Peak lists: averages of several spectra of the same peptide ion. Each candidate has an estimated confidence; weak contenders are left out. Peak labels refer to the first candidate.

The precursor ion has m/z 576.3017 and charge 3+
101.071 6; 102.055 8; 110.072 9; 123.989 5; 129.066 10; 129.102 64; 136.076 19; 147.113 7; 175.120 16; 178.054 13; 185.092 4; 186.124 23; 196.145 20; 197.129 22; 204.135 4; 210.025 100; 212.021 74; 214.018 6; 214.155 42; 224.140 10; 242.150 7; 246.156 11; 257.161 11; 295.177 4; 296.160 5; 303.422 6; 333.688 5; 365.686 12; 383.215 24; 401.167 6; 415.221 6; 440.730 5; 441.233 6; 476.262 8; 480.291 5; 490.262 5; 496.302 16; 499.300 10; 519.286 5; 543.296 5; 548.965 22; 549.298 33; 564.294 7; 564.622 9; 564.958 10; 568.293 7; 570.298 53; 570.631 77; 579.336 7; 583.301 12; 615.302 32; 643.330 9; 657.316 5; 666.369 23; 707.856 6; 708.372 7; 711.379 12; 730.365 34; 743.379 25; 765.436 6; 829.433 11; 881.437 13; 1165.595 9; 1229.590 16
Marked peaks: y1 175.12 | y2 246.16 | y3 383.22 | y4 496.30 | y5 643.33 | y6 730.37 | y6++ 365.69 | y7 829.43 | y7++ 415.22 | y11 1229.59 | y11++ 615.30 | y13++ 707.86 | y14++ 743.38 | b2 242.15 | y5-CH4SO 579.34 | y6-CH4SO 666.37 | y6-CH4SO++ 333.69 | y7-CH4SO 765.44 | y11-CH4SO 1165.60 | y11-CH4SO++ 583.30 | y14-CH4SO++ 711.38 | b2-H2O 224.14 | b3-H2O 295.18 | b3-NH3 296.16 | b5-H2O 480.29 | b9-NH3 881.44 | b9-H2O++ 440.73 | b10-H2O++ 490.26 | a1 101.07 | a2 214.16 | parent-H2O+++ 570.30 | parent-NH3+++ 570.63 | AG internal 129.07 | PS internal 185.09 | GK internal 186.12 | AGK internal 257.16 | PSSE internal 401.17 | imm. E 102.06 | imm. H 110.07 | b9-H2O++ isotope 441.23
Top hit: QIAGKPSSEVSM[+15.9949]IHAR
Probability correct: 99%
Mods: oxidation on M12 | Molecular formula: C72H123N23O24S | Calculated mass: 1725.8832 Da | Bond coverage: 10 of 15 | Source protein: Osmotically-inducible putative lipoprotein OsmE (osmE, P0ADB1) | Position in protein: 50-65 | Order taken from the database: Q1-I2, G4-K5, P6-E9

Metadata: Sample species: Escherichia coli. The method of fragmentation was HCD.